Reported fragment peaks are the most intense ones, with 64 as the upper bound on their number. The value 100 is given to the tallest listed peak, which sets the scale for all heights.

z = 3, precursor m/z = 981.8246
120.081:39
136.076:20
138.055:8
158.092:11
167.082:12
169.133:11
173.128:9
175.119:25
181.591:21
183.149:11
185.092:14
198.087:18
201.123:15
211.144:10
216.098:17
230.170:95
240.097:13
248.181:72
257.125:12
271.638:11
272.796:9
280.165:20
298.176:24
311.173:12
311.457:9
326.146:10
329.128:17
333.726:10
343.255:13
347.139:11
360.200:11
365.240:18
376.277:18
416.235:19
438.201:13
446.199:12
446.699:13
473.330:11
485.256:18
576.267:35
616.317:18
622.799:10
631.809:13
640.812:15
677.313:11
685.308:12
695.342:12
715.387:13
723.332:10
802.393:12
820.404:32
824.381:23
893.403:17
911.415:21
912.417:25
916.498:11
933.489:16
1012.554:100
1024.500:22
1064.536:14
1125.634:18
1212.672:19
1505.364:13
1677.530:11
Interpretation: [TMT6plex]-DAC[Carbamidomethyl]FTSLMNTLM[Oxidation]TSLPSLVQQQGR (55%) / [TMT6plex]-DAC[Carbamidomethyl]FTSLM[Oxidation]NTLMTSLPSLVQQQGR (40%)
Protein: Neurochondrin (Ncdn, O35095)
Protein positions: 539-562
Protein's organism: Rattus norvegicus
Peak identities (best match): 120.08 [imm. F]; 158.09 [y1-NH3]; 175.12 [y1]; 230.17 [intact tag]; 280.17 [SLP-H2O internal]; 298.18 [SLP internal]; 329.13 [MNT-H2O internal]; 347.14 [MNT internal]; 360.20 [y3]; 416.24 [b2]; 576.27 [b3]; 616.32 [y5]; 695.34 [a4]; 715.39 [y6]; 723.33 [b4]; 824.38 [b5]; 893.40 [b6-H2O]; 911.42 [b6]; 1012.55 [y9]; 1024.50 [b7]; 1125.63 [y10]; 1212.67 [y11]

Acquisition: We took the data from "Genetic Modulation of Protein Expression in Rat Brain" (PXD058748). The specimen is from Rattus norvegicus. Sample details: material: whole brain. Proteolysis was carried out with trypsin. Tandem mass spectra were obtained on Orbitrap Fusion by means of HCD fragmentation.